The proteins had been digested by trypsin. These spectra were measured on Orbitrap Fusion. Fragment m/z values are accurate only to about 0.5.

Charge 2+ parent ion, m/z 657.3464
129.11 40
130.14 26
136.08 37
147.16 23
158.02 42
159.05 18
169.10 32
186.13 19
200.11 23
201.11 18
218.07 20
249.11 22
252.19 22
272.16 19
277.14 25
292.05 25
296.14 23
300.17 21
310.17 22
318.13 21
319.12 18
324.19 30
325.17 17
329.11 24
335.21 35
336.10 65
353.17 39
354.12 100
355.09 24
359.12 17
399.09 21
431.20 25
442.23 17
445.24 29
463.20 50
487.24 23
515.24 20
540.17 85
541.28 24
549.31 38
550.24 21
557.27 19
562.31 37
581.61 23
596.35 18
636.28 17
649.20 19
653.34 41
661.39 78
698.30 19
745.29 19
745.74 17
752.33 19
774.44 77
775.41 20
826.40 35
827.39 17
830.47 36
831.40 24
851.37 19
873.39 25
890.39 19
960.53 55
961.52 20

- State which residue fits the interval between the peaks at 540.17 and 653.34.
  A residue mass of 113.08, that of leucine or isoleucine (L/I), matches the observed gap of 113.17.

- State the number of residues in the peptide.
  It contains 12 residues.

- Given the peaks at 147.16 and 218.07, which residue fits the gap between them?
  gap=70.91; residue=alanine (A); residue mass=71.04

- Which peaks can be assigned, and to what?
  147.16 = y1; 218.07 = y2; 463.20 = y5; 562.31 = y6; 661.39 = y7; 774.44 = y8; 960.53 = y9; 549.31 = y10²⁺; 354.12 = b3; 540.17 = b4; 653.34 = b5; 752.33 = b6; 851.37 = b7; 129.11 = y1-H2O; 200.11 = y2-H2O; 445.24 = y5-H2O; 336.10 = b3-H2O; 159.05 = immonium W; 355.09 = b3 isotope; 541.28 = b4 isotope; 775.41 = y8 isotope; 961.52 = y9 isotope

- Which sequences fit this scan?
  SEHWIVVSGTAK
Certainty: confident

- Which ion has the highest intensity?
  The identity of the m/z 354.12 peak is b3: the first 3 residues (SEH), charge 1+.

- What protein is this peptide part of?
  Mannose-6-phosphate isomerase, type II (Tery_4760, Q10VL0), residues 66 to 77.

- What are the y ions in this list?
  y1, y2, y5, y6, y7, y8, y9 and y10.

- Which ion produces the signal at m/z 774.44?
  You are looking at y8 at m/z 774.44, which corresponds to the last 8 residues (IVVSGTAK), charge 1+.